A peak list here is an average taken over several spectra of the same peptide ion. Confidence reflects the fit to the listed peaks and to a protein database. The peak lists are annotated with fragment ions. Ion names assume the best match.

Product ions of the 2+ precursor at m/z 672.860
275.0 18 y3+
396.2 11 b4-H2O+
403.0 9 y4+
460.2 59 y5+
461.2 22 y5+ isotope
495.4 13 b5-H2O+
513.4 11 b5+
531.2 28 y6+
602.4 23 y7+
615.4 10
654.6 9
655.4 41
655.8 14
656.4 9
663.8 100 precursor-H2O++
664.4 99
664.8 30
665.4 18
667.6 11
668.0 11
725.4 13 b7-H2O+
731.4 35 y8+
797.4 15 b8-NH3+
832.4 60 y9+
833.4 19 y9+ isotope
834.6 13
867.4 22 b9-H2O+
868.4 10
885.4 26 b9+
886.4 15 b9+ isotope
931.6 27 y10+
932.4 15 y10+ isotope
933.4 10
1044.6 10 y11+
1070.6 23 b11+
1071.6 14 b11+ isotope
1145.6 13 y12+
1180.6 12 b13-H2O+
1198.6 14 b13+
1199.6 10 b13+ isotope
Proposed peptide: AQTLVTEAAGQGAK
Certainty: 99%
Mods: none
Share of listed intensity explained: 69%
Residues the ladder does not order: A1-Q2, G12-A13

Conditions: Species of origin: Danio rerio. Acquired with CID fragmentation. The fragment scans are low resolution (about ±0.5 m/z).